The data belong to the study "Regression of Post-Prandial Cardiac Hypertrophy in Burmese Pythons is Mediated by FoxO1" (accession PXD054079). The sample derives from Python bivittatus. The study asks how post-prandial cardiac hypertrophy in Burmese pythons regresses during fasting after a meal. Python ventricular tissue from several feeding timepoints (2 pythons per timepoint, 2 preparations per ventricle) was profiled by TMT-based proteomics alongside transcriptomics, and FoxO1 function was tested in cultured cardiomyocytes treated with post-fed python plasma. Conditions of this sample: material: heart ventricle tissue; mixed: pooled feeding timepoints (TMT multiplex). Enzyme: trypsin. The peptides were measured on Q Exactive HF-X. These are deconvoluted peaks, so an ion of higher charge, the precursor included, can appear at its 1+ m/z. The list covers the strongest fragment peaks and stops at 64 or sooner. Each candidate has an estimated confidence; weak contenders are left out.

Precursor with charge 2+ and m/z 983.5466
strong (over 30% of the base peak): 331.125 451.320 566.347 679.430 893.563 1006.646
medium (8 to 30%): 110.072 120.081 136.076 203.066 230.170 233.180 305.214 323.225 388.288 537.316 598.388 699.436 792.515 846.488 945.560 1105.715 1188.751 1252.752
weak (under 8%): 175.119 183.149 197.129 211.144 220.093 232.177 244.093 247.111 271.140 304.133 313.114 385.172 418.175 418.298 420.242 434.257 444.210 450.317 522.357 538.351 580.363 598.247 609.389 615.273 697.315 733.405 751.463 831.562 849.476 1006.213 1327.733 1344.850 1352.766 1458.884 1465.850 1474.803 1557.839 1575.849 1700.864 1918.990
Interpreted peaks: 451.32 [y(1) +K(+304.21)], 566.35 [y(2) +D], 679.43 [y(3) +L], 792.52 [y(4) +L], 893.56 [y(5) +T], 1006.65 [y(6) +L], 1105.72 [y(7) +V], 1252.75 [y(8) +M(+15.99)], 203.07 [b(2) +SD], 331.13 [b(3) +Q], 444.21 [b(4) +I], 615.27 [b(6) +NG], 1188.75 [y(8)-CH4SO], 1344.85 [y(10)-CH4SO], 1458.88 [y(11)-CH4SO], 313.11 [b(3)-H2O], 598.25 [b(6)-NH3], 697.32 [b(7)-NH3], 244.09 [int. DQ], 247.11 [int. VM(+15.99)], 271.14 [int. NGV], 304.13 [int. GVM(+15.99)], 418.18 [int. NGVM(+15.99)], 305.21 [tag ion]
Proposed sequence: SDQINGVM(+15.99)VLTLLDK(+304.21) - 99%
Mods: oxidation on M8 and a TMTpro tag on K15; Error: +0.5 ppm; Bond coverage: 12 of 14; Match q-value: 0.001; Taxon: Python bivittatus; Precursor neutral mass: 1965.079 Da; Order not fixed by the main ion series: S1-D2, N5-G6